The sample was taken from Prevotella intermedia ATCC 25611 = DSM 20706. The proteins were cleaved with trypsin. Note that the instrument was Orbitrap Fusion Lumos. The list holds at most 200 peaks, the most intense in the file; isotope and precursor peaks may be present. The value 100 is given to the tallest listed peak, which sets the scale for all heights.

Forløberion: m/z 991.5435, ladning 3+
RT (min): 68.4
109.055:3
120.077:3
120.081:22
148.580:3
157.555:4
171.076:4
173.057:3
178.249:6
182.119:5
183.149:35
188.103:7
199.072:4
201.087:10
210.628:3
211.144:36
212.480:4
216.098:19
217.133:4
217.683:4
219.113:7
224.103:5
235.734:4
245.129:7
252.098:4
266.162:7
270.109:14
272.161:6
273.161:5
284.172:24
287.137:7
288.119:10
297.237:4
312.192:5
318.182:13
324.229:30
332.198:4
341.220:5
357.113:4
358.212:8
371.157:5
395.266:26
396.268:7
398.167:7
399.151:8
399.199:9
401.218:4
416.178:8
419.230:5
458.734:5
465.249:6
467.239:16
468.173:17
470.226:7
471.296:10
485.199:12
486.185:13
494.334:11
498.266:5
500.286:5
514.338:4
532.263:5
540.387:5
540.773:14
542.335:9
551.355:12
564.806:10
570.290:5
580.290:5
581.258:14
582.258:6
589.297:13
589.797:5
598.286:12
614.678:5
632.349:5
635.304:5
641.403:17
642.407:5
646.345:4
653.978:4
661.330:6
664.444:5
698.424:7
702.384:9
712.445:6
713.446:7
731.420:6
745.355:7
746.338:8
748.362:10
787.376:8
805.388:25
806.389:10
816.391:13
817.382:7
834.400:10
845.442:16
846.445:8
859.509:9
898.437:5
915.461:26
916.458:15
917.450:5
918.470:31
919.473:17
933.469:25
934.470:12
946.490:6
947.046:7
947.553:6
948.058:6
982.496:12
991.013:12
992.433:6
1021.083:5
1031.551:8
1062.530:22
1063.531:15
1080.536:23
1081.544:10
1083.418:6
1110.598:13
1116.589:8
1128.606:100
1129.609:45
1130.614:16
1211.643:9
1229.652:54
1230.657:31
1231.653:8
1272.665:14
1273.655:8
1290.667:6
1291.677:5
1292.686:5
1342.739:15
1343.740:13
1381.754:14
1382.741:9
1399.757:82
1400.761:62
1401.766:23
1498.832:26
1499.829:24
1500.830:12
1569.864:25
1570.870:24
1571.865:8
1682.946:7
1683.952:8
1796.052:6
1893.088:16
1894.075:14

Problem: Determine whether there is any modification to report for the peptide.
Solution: No.

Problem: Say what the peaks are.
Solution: y10+ = 1128.606, y13+ = 1399.757, y13+ M+1 = 1400.761, y11+ = 1229.652, y10+ M+1 = 1129.609, internal-PL = 211.144, internal-PL-CO = 183.149, y8+ = 918.470, y11+ M+1 = 1230.657, internal-PLL = 324.229, y14+ = 1498.832, b9-H2O+ = 915.461, internal-PLLA = 395.266, b9+ = 933.469, y15+ = 1569.864, y7+ = 805.388, y2+ = 284.172, y14+ M+1 = 1499.829, y15+ M+1 = 1570.870, y13+ M+2 = 1401.766, b10+ = 1080.536, b10-H2O+ = 1062.530, Imm-F = 120.081, b2+ = 216.098, y8+ M+1 = 919.473, y18+ = 1893.088, y10+ M+2 = 1130.614, b10-H2O+ M+1 = 1063.531, y12+ = 1342.739, b9-H2O+ M+1 = 916.458, y13-H2O+ = 1381.754, b3-NH3+ = 270.109, b12-H2O+ = 1272.665, y10-H2O+ = 1110.598, b5-NH3+ = 486.185, b8-H2O+ = 816.391, y12+ M+1 = 1343.740, internal-FAV = 318.182, b9+ M+1 = 934.470, internal-PLLAVG = 551.355, b6-H2O+ = 598.286, b5-H2O+ = 485.199, y14+ M+2 = 1500.830, internal-PLLAV = 494.334, y10++ = 564.806, b10+ M+1 = 1081.544, b8+ = 834.400, y6+ = 748.362, internal-AE = 201.087, y7+ M+1 = 806.389, internal-SAE = 288.119, internal-FPLL = 471.296, y11-H2O+ = 1211.643, y3+ = 399.199, y16+ M+1 = 1683.952, internal-FPL = 358.212, y15+ M+2 = 1571.865, b4+ = 416.178, b7-NH3+ = 746.338, y7-H2O+ = 787.376, b4-NH3+ = 399.151, y9+ = 1031.551, y11+ M+2 = 1231.653, b3+ = 287.137, a2+ = 188.103, y18++ = 947.046, b4-H2O+ = 398.167, internal-FA = 219.113, internal-PLLA M+1 = 396.268, y16+ = 1682.946, y2-H2O+ = 266.162, b7-H2O+ = 745.355, internal-FP = 245.129, y18++ M+1 = 947.553, b12+ = 1290.667, y5+ = 661.330, internal-FAVF = 465.249, y18++ M+2 = 948.058, internal-GIT = 272.161, b12+ M+1 = 1291.677, internal-LAVG = 341.220, internal-SIFA = 419.230, b12+ M+2 = 1292.686, internal-ITP = 312.192, y4+ = 498.266, internal-FP-CO = 217.133, b2-NH3+ = 199.072, internal-IFA = 332.198

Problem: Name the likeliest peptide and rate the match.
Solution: QSAESIFAVFPLLAVGITPILGSYVDHK
Estimated confidence: 0.99

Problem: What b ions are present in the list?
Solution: b2, b3, b4, b8, b9, b10 and b12.

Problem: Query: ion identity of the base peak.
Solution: m/z 1128.606 corresponds to y10+, i.e. the last 10 residues (PILGSYVDHK), charge 1+.

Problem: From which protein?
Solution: Lysosomal dipeptide transporter MFSD1 (CTM59_02965, A0A2M8TMD5), residues 363 to 390; number of other genes with the same peptide: 5.

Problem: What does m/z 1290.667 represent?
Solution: The annotation at m/z 1290.667 is b12+, which stands for the first 12 residues (QSAESIFAVFPL), charge 1+.